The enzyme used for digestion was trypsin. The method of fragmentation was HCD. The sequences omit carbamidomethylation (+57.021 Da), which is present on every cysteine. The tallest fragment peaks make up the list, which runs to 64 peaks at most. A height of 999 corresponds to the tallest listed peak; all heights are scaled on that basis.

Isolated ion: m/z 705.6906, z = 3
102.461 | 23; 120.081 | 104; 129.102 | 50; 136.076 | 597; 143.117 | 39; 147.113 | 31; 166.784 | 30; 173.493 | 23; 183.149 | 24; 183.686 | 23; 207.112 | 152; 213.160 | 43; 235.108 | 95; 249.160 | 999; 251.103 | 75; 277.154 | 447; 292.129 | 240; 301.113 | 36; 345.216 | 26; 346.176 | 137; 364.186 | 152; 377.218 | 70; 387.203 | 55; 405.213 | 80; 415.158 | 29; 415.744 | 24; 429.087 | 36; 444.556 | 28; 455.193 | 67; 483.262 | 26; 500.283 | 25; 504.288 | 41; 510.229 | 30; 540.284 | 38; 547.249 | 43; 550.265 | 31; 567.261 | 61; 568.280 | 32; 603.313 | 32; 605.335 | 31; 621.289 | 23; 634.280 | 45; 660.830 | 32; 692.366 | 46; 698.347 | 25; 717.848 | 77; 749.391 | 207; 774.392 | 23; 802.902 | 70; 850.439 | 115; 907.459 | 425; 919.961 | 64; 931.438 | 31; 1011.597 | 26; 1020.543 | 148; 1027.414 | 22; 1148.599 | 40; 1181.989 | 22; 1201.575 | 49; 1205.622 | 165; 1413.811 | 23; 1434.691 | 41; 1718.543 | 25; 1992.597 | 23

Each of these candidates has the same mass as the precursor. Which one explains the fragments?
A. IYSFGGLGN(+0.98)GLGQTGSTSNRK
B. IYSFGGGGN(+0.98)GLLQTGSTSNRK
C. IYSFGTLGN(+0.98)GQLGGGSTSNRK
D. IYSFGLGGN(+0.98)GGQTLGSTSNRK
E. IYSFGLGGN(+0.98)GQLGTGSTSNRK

Option E.

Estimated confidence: near certain
Peak labels: {"147.113": "y_1", "504.288": "y_4", "605.335": "y_5", "692.366": "y_6", "749.391": "y_7", "850.439": "y_8", "907.459": "y_9", "1020.543": "y_10", "1148.599": "y_11", "1205.622": "y_12", "603.313": "y_12++", "660.830": "y_13++", "1434.691": "y_15", "717.848": "y_15++", "774.392": "y_16++", "802.902": "y_17++", "919.961": "y_19++", "277.154": "b_2", "364.186": "b_3", "568.280": "b_5", "129.102": "y_1-H2O", "346.176": "b_3-H2O", "550.265": "b_5-H2O", "249.160": "a_2", "540.284": "a_5", "207.112": "SF-CO internal", "235.108": "SF internal", "251.103": "YS internal", "292.129": "SFG internal", "301.113": "N(+0.98)GQ internal", "405.213": "SFGL internal", "455.193": "YSFG internal", "120.081": "imm F", "136.076": "imm Y"}